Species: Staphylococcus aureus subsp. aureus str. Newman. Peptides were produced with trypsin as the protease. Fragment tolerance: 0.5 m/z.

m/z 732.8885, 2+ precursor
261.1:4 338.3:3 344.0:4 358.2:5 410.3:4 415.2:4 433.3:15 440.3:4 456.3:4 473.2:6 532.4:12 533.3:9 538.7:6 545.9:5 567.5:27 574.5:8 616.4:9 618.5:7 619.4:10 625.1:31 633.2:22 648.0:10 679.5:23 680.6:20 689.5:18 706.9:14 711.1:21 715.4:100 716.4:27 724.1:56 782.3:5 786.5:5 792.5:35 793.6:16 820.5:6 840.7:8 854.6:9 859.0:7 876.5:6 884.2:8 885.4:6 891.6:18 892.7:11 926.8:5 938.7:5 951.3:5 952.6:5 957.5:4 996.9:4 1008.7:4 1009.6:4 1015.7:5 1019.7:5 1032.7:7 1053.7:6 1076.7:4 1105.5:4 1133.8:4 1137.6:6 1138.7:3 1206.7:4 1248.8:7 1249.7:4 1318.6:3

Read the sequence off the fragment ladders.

Precursor at m/z 732.8885 and 2+, hence neutral mass 1463.762 Da.

y series read C-terminus first; origin at water plus a proton (19.018):
y? 433.3: +414.3 = a stretch that the mass alone does not identify
y? 532.4: +99.1 = V
y? 679.5: +147.1 = F
y? 792.5: +113.0 = L/I
y? 891.6: +99.1 = V
y? 1019.7: +128.1 = K/Q
y? 1076.7: +57.0 = G
y? 1133.8: +57.1 = G
y? 1248.8: +115.0 = D
The last y ion falls 216.0 short of MH+, which corresponds to a gap that could be D + T, or E + S

The b series goes from the N-terminus, and its starting value is a proton (1.007):
b? 786.5: +785.5 = a stretch that the mass alone does not identify
b? 1032.7: +246.2 = a gap that could be D + M, or F + V, or M(+15.99) + V
b? 1318.6: +285.9 = a stretch that the mass alone does not identify
From the end of the b ladder to the whole peptide (MH+, less water): 128.2 = K/Q

The steps fix [216.0 Da]DGG(K/Q)VLFV[285.9 Da](K/Q), where a mass stands for residues that they leave open. Any L could be I.

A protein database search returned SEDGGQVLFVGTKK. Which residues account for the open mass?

SE weighs 216.075, for the gap of 216.0.
GTK weighs 286.164, for the gap of 285.9.
Peptide mass: 1463.762 Da (calculated).

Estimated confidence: 99%
Fragment assignments: y(4)-H2O at 415.2 | y(4) at 433.3 | y(5) at 532.4 | y(11)++ at 567.5 | y(12)++ at 625.1 | y(6) at 679.5 | y(13)++ at 689.5 | precursor-H2O++ at 724.1 | b(8) at 786.5 | y(7) at 792.5 | y(7) M+1 at 793.6 | y(8) at 891.6 | y(8) M+1 at 892.7 | y(9) at 1019.7 | b(10) at 1032.7 | y(10) at 1076.7 | y(11) at 1133.8 | y(12) at 1248.8 | y(12) M+1 at 1249.7 | b(13) at 1318.6